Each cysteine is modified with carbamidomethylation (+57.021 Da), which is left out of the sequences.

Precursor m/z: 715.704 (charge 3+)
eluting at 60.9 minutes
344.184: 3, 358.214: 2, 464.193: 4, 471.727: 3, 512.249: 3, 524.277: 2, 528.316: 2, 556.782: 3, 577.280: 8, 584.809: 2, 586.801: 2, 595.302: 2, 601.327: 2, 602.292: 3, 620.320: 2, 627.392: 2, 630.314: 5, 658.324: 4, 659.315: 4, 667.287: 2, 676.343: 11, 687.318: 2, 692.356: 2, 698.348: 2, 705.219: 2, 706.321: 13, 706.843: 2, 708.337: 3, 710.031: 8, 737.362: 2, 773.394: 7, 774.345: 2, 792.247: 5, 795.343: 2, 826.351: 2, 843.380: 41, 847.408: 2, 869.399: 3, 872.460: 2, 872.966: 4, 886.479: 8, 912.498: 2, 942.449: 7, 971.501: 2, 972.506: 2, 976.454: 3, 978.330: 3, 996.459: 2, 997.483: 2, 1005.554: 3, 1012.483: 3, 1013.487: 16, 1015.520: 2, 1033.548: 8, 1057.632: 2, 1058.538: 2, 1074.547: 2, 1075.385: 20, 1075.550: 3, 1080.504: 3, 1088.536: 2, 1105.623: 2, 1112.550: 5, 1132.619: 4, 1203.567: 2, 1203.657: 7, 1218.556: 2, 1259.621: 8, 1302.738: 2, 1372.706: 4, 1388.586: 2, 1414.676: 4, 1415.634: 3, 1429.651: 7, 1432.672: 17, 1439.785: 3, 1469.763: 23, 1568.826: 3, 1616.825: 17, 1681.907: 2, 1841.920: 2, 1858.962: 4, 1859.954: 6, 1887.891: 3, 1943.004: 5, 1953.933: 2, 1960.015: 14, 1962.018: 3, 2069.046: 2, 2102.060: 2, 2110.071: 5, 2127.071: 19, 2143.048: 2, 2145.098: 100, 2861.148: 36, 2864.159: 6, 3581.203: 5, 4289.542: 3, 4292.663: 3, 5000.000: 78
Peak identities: 464.19 (y3+), 577.28 (y4+), 706.32 (y5+), 843.38 (y6+), 942.45 (y7+), 471.73 (y7++), 1013.49 (y8+), 1112.55 (y9+), 556.78 (y9++), 1259.62 (y10+), 630.31 (y10++), 1372.71 (y11+), 1469.76 (y12+), 1616.83 (y13+), 872.97 (y14++), 1858.96 (y15+), 1960.02 (y16+), 676.34 (b6+), 773.39 (b7+), 886.48 (b8+), 1033.55 (b9+), 1132.62 (b10+), 1203.66 (b11+), 1439.79 (b13+), 1568.83 (b14+), 1681.91 (b15+), 826.35 (y6-NH3+), 996.46 (y8-NH3+), 1943.00 (y16-NH3+), 971.50 (y16-H2O++), 512.25 (b5-NH3+), 659.32 (b6-NH3+), 1005.55 (a9+), 710.03 (p-NH3+++), 2145.10 (p+), 358.21 (FPL internal), 528.32 (PLFVA internal), 627.39 (PLFVAV internal), 1859.95 (y15+ M+1)
Peptide: GQTNKFPLFVAVHEICER
Assignment confidence: almost certain, 99%
Mods: only the fixed ones | Chemical formula: C96H149N27O27S | Bond coverage: 14 of 17 | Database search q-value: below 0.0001

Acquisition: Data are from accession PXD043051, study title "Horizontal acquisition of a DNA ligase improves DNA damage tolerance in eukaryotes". Biological source: Adineta vaga. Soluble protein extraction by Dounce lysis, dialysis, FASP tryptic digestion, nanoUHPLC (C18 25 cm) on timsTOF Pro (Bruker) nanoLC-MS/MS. Sample conditions: material: whole animal soluble protein extract. Digestion: trypsin. Acquisition instrument: timsTOF Pro.